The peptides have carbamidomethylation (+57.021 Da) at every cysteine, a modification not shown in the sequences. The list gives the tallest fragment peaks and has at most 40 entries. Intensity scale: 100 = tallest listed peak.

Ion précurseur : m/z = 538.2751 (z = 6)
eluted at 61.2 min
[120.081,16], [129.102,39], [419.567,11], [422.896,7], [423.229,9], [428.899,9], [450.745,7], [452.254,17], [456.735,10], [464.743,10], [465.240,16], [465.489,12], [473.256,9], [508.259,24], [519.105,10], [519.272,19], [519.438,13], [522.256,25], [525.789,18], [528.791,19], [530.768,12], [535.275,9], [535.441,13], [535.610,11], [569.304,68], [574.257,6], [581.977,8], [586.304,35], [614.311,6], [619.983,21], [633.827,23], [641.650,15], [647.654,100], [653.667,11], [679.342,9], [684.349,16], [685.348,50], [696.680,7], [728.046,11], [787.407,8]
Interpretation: DTRPAGRSAMKLGSRGTDTESFVSRLRSEG
How sure: 0.90
Mass error: -1.4 ppm; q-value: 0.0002; Source protein: Coatomer subunit delta (LOC113505136, A0A7E5WRU4); Residues: 215-244; Species: Trichoplusia ni; Observed mass: 3223.607 Da
Ion assignments:
ion	m/z
y18³⁺	647.654
y10²⁺	569.304
y19³⁺	685.348
b11²⁺	586.304
b10²⁺	522.256
y11²⁺	633.827
b18³⁺	619.983
y29⁶⁺ M+1	519.272
y9²⁺	525.789
y8²⁺	452.254
immonium F	120.081
y12²⁺	684.349
p-NH3⁶⁺	535.441
y29⁶⁺ M+2	519.438
b19³⁺	653.667
p-NH3⁶⁺ M+1	535.610
y20³⁺	728.046
y29⁶⁺	519.105
b9²⁺	456.735
b12³⁺	428.899
p-H2O⁶⁺	535.275
y7-NH3	787.407
b20³⁺	696.680

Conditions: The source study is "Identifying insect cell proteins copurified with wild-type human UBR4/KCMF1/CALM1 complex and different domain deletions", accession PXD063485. Organism(s): Trichoplusia ni. Experimental condition: strain: High Five cells; material: purified recombinant human UBR4/KCMF1/CALM1 complex with copurified insect proteins; extract: HisTrap affinity and size-exclusion purification. Proteolysis was carried out with Asp-N. Fragmentation by HCD; spectra measured on Orbitrap Exploris 480.